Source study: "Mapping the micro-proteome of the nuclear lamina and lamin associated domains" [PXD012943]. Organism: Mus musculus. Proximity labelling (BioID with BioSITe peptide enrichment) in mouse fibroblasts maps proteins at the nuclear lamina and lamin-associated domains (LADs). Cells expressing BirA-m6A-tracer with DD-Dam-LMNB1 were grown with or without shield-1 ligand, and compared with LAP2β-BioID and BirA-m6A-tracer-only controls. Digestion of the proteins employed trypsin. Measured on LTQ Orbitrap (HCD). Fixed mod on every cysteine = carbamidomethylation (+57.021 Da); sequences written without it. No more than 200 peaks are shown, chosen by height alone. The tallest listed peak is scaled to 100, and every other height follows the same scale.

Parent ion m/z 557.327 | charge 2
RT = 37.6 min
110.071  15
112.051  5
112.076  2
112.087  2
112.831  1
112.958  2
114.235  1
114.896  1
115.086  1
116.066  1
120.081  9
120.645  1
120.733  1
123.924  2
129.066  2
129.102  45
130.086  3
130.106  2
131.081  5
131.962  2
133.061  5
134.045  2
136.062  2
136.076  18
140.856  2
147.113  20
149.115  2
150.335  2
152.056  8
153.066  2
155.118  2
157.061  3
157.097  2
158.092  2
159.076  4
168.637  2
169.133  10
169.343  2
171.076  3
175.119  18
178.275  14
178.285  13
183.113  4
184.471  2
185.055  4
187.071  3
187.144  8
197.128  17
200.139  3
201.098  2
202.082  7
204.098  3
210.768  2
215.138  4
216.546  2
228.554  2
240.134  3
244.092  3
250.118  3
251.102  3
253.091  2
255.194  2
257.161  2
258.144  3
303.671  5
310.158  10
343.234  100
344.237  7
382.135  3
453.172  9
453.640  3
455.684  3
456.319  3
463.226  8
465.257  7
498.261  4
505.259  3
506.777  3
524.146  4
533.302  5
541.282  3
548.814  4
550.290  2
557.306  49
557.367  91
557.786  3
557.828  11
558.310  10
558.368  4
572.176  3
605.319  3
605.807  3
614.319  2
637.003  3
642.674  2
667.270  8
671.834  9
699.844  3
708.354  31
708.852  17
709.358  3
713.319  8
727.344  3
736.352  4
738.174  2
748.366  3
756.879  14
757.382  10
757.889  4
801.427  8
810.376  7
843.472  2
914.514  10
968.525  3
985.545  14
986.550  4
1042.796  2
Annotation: 147.113 [y1], 801.427 [y5], 914.514 [y6], 985.545 [y7], 200.139 [b2], 129.102 [y1-H2O], 130.086 [y1-NH3], 257.161 [y2-H2O], 258.144 [y2-NH3], 968.525 [y7-NH3], 183.113 [b2-NH3], 548.814 [precursor-NH3²⁺], 130.106 [y1-H2O+i], 986.550 [y7+i]
Assignment: KALTK[Biotin]AQK 0.30 / KAITK[Biotin]AQK 0.10
Mass alone cannot separate the I and L versions.
Neutral mass: 1112.639 Da